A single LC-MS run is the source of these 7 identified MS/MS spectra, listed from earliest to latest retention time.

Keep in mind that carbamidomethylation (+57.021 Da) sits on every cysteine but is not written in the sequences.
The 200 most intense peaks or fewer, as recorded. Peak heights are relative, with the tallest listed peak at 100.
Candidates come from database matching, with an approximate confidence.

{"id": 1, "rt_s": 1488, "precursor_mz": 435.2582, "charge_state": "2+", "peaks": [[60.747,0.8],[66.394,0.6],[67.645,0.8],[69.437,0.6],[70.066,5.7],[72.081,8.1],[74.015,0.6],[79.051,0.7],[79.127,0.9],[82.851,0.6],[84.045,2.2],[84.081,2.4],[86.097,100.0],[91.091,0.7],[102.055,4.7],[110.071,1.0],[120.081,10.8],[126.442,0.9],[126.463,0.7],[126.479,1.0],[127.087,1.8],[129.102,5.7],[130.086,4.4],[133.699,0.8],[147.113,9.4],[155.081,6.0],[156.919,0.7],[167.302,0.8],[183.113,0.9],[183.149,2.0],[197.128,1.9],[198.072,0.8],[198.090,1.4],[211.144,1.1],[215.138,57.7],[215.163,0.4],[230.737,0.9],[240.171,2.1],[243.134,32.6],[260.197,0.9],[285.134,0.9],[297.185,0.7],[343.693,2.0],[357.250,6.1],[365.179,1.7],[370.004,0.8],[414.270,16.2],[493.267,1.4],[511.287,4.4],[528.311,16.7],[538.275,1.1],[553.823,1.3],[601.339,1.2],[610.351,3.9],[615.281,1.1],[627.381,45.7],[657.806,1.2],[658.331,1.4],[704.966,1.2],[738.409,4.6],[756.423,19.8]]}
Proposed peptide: LEVNGPIK
Confidence: 0.99
Other candidates: none found
Peak assignments:
  147.113 y1
  260.197 y2
  357.250 y3
  414.270 y4
  528.311 y5
  627.381 y6
  756.423 y7
  243.134 b2
  129.102 y1-18
  130.086 y1-17
  511.287 y5-17
  610.351 y6-17
  738.409 y7-18
  215.138 a2
  127.087 internal GP-28
  155.081 internal GP
  183.149 internal PI-28
  211.144 internal PI
  70.066 P immonium
  72.081 V immonium
  84.045 E-18 immonium
  84.081 K-17 immonium
  86.097 L/I immonium
  102.055 E immonium

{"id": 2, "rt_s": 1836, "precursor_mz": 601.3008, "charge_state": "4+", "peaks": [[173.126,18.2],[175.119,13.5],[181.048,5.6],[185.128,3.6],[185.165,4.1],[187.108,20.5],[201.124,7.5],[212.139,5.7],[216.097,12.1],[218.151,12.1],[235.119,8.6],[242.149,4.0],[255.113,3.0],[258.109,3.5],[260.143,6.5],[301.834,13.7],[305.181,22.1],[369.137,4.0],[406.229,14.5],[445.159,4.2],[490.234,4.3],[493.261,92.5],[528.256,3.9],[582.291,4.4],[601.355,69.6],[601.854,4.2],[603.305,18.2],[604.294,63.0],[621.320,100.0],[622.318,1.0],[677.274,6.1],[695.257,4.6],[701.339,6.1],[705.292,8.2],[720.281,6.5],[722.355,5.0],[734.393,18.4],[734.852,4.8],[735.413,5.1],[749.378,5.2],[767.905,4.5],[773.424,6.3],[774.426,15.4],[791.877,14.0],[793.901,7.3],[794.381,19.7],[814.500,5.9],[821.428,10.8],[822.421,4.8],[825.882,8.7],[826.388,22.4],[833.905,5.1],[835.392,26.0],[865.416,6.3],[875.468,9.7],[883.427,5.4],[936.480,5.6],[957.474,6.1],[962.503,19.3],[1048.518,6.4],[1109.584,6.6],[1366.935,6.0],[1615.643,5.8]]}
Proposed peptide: M(ox)KDVDDIHRPMLNSLQSTSAK
Confidence: 0.90
Other candidates: none found
Peak assignments:
  218.151 y2
  305.181 y3
  406.229 y4
  493.261 y5
  621.320 y6
  734.393 y7
  821.428 y8
  490.234 b4
  720.281 b6
  201.124 y2-17
  603.305 y6-18
  604.294 y6-17
  212.139 b2-64
  825.882 b14-18^2
  826.388 b14-17^2
  216.097 internal QS
  242.149 internal LQ
  622.318 y6 iso1

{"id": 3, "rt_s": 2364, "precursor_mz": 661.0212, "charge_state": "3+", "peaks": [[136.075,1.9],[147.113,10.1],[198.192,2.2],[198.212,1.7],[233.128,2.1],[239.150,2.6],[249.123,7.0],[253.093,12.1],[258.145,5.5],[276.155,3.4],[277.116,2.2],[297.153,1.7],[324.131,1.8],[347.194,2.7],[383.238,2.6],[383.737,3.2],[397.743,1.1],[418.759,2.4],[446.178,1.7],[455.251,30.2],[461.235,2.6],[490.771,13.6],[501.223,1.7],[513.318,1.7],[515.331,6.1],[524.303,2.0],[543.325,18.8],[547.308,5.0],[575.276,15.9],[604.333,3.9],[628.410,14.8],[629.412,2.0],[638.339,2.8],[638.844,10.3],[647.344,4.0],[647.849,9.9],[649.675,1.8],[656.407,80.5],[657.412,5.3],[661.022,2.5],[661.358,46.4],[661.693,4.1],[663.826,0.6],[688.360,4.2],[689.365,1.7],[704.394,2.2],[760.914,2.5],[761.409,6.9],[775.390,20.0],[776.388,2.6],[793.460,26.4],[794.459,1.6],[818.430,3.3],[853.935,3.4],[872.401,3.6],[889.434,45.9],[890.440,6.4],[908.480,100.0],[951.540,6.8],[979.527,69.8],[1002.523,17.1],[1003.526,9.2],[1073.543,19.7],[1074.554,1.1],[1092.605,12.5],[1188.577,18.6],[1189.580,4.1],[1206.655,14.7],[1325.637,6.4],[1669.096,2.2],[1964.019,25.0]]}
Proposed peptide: VRTSVLHDALNSINNAEK
Confidence: 0.99
Other candidates: none found
Peak assignments:
  147.113 y1
  276.155 y2
  347.194 y3
  461.235 y4
  575.276 y5
  688.360 y6
  775.390 y7
  889.434 y8
  1002.523 y9
  1073.543 y10
  1188.577 y11
  1325.637 y12
  543.325 b5
  656.407 b6
  793.460 b7
  908.480 b8
  979.527 b9
  1092.605 b10
  1206.655 b11
  647.344 b12^2
  760.914 b14^2
  258.145 y2-18
  872.401 y8-17
  239.150 b2-17
  638.339 b12-18^2
  638.844 b12-17^2
  515.331 a5
  628.410 a6
  951.540 a9
  661.022 precursor^3
  253.093 internal HD
  324.131 internal HDA
  629.412 a6 iso1
  657.412 b6 iso1
  689.365 y6 iso1
  776.388 y7 iso1
  794.459 b7 iso1
  890.440 y8 iso1
  1003.526 y9 iso1
  1074.554 y10 iso1
  1189.580 y11 iso1

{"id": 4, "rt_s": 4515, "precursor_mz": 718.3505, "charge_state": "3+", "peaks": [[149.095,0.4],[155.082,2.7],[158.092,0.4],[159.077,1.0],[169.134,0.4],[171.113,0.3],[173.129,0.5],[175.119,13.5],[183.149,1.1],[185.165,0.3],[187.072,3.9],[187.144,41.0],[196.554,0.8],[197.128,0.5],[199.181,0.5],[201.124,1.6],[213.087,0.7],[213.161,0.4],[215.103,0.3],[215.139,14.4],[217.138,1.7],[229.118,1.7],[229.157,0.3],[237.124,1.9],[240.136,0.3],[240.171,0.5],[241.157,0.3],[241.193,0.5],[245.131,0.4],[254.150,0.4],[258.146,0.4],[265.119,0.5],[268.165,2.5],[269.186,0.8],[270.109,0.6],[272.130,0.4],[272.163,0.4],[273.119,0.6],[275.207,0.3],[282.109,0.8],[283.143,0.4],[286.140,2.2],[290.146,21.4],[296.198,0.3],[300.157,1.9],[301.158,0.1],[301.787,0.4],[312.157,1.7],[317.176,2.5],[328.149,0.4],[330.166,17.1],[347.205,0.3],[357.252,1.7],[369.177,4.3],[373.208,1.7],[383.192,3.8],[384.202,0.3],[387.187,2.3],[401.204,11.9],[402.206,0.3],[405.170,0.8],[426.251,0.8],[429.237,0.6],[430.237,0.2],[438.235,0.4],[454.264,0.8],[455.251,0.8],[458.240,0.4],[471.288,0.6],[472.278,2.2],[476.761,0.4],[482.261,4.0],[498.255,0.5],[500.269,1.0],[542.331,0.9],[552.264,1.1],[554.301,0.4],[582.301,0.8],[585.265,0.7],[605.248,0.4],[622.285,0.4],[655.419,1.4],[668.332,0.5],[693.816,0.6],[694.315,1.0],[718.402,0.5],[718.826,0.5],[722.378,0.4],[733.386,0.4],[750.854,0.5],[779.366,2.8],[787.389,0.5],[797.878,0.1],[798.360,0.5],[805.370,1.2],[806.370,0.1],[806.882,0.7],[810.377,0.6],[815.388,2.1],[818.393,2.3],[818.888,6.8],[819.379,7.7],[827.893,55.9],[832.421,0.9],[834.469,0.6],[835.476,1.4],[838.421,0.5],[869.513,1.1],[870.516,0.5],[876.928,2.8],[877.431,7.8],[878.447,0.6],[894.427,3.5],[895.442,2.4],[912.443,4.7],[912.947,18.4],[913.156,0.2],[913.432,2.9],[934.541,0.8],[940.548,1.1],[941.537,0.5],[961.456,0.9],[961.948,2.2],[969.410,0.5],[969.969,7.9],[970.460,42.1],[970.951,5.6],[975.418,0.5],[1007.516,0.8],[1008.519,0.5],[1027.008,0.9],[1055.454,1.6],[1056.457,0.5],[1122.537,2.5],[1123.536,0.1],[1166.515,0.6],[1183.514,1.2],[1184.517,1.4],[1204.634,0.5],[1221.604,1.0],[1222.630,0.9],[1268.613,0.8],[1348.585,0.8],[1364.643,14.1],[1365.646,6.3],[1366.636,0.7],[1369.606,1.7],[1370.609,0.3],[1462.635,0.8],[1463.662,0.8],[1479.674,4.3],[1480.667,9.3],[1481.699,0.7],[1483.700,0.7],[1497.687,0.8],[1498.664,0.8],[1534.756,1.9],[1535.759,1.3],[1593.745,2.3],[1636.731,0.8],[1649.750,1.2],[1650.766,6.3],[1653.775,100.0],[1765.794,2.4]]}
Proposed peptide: TLDAVPGLWQSYFNRDDR
Confidence: 0.90
Other candidates: none found
Peak assignments:
  175.119 y1
  290.146 y2
  405.170 y3
  693.816 y10^2
  1653.775 y13
  876.928 y14^2
  912.443 y15^2
  215.139 b2
  330.166 b3
  401.204 b4
  500.269 b5
  158.092 y1-17
  273.119 y2-17
  1055.454 y8-17
  1183.514 y9-17
  1481.699 y11-18
  818.393 y13-18^2
  197.128 b2-18
  312.157 b3-18
  383.192 b4-18
  482.261 b5-18
  187.144 a2
  373.208 a4
  472.278 a5
  155.082 internal PG
  159.077 internal DA-28
  171.113 internal AV
  187.072 internal DA
  201.124 internal LD-28
  229.118 internal LD
  254.150 internal VPG
  268.165 internal AVP
  286.140 internal DAV
  300.157 internal LDA
  582.301 internal PGLWQ
  301.158 internal LDA iso1
  402.206 b4 iso1
  1056.457 y8-17 iso1
  1184.517 y9-17 iso1
Likely interfering peptide: TLVDIGFLDDTAR/2 at m/z 718.38, with y3 347.205, b4 429.237, y8 894.427, y9 1007.516, y10 1122.537

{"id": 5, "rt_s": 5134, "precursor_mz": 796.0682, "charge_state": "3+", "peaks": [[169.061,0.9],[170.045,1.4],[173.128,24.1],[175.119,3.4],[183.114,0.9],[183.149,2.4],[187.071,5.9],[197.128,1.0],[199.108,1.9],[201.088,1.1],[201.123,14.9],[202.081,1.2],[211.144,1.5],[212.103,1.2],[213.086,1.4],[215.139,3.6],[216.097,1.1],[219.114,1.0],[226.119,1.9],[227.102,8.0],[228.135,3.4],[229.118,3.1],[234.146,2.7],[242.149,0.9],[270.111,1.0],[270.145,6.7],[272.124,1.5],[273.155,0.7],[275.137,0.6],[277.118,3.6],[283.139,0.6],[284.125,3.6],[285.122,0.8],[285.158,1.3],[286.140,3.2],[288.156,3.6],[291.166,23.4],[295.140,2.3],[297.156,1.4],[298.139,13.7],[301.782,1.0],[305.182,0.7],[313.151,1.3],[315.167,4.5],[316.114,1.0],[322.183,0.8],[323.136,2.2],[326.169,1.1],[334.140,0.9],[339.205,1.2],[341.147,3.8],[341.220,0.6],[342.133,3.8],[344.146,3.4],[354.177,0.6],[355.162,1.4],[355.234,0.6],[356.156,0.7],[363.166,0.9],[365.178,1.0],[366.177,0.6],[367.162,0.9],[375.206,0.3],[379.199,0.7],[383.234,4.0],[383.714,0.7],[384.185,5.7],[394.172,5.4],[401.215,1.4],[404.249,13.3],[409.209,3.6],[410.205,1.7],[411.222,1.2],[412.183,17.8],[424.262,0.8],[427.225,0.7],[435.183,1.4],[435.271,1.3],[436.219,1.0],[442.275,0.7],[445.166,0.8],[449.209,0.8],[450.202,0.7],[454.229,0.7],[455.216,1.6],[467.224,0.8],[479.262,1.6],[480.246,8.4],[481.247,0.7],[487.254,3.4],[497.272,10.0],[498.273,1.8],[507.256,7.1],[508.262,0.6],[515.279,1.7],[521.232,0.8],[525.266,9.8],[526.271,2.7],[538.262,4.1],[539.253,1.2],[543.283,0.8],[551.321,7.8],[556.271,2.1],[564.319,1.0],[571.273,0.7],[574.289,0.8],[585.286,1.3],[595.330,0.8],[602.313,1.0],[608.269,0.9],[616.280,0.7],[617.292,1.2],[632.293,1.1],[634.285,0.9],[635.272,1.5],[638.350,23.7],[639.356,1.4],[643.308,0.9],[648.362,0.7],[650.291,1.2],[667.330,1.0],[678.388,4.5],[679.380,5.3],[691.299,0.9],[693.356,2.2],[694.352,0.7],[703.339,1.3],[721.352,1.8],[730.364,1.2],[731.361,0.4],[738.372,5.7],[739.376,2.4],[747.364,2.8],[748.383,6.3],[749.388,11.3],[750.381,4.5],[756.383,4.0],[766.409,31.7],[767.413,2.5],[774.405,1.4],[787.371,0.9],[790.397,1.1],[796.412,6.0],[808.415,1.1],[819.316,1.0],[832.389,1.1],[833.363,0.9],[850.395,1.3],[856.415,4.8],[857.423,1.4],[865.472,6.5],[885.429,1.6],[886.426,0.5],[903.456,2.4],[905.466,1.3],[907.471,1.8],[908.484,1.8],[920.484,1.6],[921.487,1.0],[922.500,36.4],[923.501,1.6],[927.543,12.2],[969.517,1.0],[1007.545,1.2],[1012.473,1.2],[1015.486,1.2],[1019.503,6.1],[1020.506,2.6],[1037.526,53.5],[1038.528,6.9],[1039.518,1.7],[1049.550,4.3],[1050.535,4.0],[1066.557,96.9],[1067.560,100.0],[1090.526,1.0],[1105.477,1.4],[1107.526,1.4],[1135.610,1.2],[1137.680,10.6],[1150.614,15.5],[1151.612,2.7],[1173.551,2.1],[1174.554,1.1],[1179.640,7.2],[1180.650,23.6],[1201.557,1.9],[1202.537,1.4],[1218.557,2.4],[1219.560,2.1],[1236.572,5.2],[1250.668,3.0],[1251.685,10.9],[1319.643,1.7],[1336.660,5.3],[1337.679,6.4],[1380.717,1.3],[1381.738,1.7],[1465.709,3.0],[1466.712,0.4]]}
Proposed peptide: SISLNSTAFEGEIDGVQSFIGSK
Confidence: 0.99
Other candidates: none found
Peak assignments:
  234.146 y2
  291.166 y3
  404.249 y4
  551.321 y5
  638.350 y6
  766.409 y7
  383.714 y7^2
  865.472 y8
  922.500 y9
  1037.526 y10
  1150.614 y11
  1336.660 y13
  1465.709 y14
  201.123 b2
  288.156 b3
  515.279 b5
  602.313 b6
  774.405 b8
  1107.526 b11
  1236.572 b12
  273.155 y3-18
  748.383 y7-18
  749.388 y7-17
  905.466 y9-17
  1019.503 y10-18
  1319.643 y13-17
  183.114 b2-18
  270.145 b3-18
  383.234 b4-18
  497.272 b5-18
  585.286 b6-17
  756.383 b8-18
  903.456 b9-18
  1218.557 b12-18
  173.128 a2
  790.397 precursor-17^3
  272.124 internal DGV
  285.158 internal GVQ
  286.140 internal IDG
  297.156 internal SLN-18
  315.167 internal SLN
  316.114 internal EGE
  334.140 internal FEG
  363.166 internal QSF
  498.273 b5-18 iso1
  639.356 y6 iso1
  767.413 y7 iso1
  923.501 y9 iso1
  1020.506 y10-18 iso1
  1038.528 y10 iso1
  1151.612 y11 iso1
  1219.560 b12-18 iso1
  1466.712 y14 iso1
Likely interfering peptide: GGPEALPIYEELFR/2 at m/z 795.91, with y1 175.119, b3 212.103, b4 341.147, b5 412.183, y3 435.271, b6 525.266, y5 693.356, y6 856.415, y8 1066.557, y9 1179.640

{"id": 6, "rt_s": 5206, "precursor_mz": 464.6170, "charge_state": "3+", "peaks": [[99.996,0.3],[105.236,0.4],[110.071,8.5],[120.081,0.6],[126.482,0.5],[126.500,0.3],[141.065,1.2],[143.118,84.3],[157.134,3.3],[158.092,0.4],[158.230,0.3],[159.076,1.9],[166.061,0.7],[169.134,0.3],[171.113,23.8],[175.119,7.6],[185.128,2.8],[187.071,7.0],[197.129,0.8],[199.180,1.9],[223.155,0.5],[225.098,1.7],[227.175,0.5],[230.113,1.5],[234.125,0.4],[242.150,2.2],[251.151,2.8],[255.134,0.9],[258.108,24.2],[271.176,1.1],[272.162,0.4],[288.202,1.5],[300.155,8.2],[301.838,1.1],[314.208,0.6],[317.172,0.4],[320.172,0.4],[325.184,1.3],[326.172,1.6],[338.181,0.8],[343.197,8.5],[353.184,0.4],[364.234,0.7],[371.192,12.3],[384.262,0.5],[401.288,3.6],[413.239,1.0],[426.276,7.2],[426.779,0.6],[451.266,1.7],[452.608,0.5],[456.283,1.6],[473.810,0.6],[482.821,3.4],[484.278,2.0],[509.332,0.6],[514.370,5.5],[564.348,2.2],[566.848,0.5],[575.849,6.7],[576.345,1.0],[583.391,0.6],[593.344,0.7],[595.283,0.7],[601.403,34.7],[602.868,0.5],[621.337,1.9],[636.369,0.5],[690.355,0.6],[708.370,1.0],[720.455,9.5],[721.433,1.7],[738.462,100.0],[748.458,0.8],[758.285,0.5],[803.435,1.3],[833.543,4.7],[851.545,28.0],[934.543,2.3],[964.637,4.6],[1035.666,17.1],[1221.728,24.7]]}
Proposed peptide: GLADALIHSILIR
Confidence: 0.99
Other candidates: none found
Peak assignments:
  175.119 y1
  288.202 y2
  401.288 y3
  514.370 y4
  601.403 y5
  738.462 y6
  851.545 y7
  426.276 y7^2
  964.637 y8
  482.821 y8^2
  1035.666 y9
  575.849 y10^2
  1221.728 y11
  171.113 b2
  242.150 b3
  158.092 y1-17
  271.176 y2-17
  384.262 y3-17
  583.391 y5-18
  720.455 y6-18
  721.433 y6-17
  473.810 y8-18^2
  509.332 y9-18^2
  566.848 y10-18^2
  636.369 b7-18
  143.118 a2
  157.134 internal LA-28
  159.076 internal AD-28
  185.128 internal LA
  187.071 internal AD
  199.180 internal LI-28
  223.155 internal IH-28
  225.098 internal HS
  227.175 internal LI
  251.151 internal IH
  258.108 internal ADA
  300.155 internal LAD
  314.208 internal SIL
  320.172 internal IHS-18
  338.181 internal IHS
  364.234 internal LIH
  371.192 internal LADA
  413.239 internal DALI
  451.266 internal LIHS
  110.071 H immonium
  426.779 y7^2 iso1

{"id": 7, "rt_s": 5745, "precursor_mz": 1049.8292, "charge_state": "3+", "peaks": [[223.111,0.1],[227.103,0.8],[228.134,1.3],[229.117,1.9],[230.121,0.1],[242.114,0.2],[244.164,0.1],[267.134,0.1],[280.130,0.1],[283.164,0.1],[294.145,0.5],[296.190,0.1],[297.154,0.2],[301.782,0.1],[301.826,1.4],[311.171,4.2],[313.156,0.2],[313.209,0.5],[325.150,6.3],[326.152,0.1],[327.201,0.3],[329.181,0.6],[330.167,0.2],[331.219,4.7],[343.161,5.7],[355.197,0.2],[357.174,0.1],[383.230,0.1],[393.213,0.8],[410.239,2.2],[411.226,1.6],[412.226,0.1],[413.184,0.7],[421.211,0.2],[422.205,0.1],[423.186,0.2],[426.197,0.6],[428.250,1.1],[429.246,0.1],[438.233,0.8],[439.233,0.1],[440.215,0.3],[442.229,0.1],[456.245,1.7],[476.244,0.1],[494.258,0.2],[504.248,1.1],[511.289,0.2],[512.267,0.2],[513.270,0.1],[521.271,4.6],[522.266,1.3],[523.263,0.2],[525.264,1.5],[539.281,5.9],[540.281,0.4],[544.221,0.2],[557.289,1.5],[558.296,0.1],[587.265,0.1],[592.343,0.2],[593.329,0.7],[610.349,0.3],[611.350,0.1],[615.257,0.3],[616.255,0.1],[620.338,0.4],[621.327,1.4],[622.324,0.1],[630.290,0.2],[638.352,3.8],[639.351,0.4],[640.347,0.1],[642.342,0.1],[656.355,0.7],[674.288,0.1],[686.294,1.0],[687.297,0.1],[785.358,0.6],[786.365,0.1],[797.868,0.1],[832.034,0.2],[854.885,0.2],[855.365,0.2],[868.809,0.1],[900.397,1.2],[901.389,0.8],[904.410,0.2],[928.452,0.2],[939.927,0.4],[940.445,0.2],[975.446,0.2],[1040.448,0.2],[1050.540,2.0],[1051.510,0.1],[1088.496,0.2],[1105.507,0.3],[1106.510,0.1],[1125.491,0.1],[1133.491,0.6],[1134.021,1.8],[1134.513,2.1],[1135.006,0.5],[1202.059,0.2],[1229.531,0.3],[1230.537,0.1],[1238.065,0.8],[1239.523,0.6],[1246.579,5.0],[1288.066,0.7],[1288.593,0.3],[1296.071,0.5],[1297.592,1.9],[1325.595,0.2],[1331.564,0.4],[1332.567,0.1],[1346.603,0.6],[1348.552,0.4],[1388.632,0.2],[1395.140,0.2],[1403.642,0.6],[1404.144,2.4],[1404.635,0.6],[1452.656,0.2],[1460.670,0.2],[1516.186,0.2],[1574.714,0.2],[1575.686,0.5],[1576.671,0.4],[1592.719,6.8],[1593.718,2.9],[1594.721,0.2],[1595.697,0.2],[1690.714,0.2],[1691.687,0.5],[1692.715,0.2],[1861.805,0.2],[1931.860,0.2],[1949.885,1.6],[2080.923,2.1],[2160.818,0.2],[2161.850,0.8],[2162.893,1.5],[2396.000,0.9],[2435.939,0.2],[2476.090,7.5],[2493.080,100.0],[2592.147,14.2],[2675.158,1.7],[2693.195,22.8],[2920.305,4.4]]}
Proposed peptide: EVNLTVPEWMAAVDMLNECGQISNDRR
Confidence: 0.90
Other candidates: none found
Peak assignments:
  331.219 y2
  1105.507 y9
  1592.719 y13
  1346.603 y23^2
  229.117 b2
  343.161 b3
  456.245 b4
  557.289 b5
  656.355 b6
  313.209 y2-18
  630.290 y5-17
  928.452 y8-17
  1088.496 y9-17
  1331.564 y11-17
  1574.714 y13-18
  1575.686 y13-17
  1690.714 y14-17
  1931.860 y17-17
  325.150 b3-18
  438.233 b4-18
  539.281 b5-18
  638.352 b6-18
  1051.510 b9-17
  428.250 a4
  230.121 b2 iso1
  326.152 b3-18 iso1
  439.233 b4-18 iso1
  540.281 b5-18 iso1
  558.296 b5 iso1
  639.351 b6-18 iso1
  1106.510 y9 iso1
  1332.567 y11-17 iso1
  1593.718 y13 iso1
  1594.721 y13 iso2

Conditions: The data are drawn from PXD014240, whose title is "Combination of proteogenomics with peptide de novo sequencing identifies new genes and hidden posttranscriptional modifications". Taxon: Sordaria macrospora. Protease: trypsin.